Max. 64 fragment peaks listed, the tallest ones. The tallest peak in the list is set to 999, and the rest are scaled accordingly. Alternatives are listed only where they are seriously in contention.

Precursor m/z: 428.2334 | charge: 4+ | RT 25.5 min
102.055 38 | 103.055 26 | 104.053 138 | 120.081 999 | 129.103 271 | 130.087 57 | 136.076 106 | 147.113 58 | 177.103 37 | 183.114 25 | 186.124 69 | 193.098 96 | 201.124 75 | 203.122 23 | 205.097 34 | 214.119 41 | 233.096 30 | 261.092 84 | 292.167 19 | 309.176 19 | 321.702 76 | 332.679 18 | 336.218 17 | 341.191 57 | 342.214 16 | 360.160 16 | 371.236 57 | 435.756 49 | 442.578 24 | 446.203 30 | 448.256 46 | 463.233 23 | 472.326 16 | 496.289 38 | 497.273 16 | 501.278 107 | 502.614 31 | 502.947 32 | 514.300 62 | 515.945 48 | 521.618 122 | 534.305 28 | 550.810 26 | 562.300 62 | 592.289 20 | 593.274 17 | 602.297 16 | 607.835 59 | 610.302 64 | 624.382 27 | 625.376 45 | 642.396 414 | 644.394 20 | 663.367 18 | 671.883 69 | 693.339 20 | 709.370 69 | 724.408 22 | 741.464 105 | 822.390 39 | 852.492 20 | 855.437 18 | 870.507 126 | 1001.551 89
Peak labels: 147.113 y1 +K; 642.396 y5; 321.702 y5²⁺; 741.464 y6 +V; 371.236 y6²⁺; 870.507 y7 +E; 435.756 y7²⁺; 1001.551 y8 +M; 501.278 y8²⁺; 550.810 y9²⁺ +V; 607.835 y10²⁺ +N; 671.883 y11²⁺ +K; 448.256 y11³⁺; 502.614 y12³⁺ +Y; 521.618 y13³⁺ +G; 205.097 b2 +FG; 610.302 b5 +YKN; 709.370 b6 +V; 129.103 y1-H2O; 130.087 y1-NH3; 624.382 y5-H2O; 852.492 y7-H2O; 663.367 y11-NH3²⁺; 592.289 b5-H2O; 593.274 b5-NH3; 177.103 a2; 186.124 int(NV-CO); 214.119 int(NV); 233.096 int(ME-CO); 261.092 int(ME); 292.167 int(YK); 342.214 int(KNV); 360.160 int(VME); 463.233 int(GYKN); 496.289 int(PRLE); 102.055 immonium E; 104.053 immonium M; 120.081 immonium F; 136.076 immonium Y; 502.947 y12³⁺ iso1
Call: FGYKNVMEVPRLEK [secure]
Chemical formula: C78H124N20O21S
Calculated monoisotopic mass: 1708.8971 Da
Matched intensity: 82%
Cleavages seen: 10 of 13
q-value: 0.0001
Protein: Large ribosomal subunit protein uL5 (rplE, A0A1M6G908)
Location: 20-33
Stretches of unproven order: P10-E13

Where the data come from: Source species: Desulfofundulus sp. TPOSR. Experimental condition: strain: TPOSR (DSM 110707); genome: GCF_011393055.1; material: cells; treatment: lactate (20 mM) as electron donor; time: mid-exponential phase. Digested with trypsin. Acquisition: HCD on Orbitrap Exploris 480.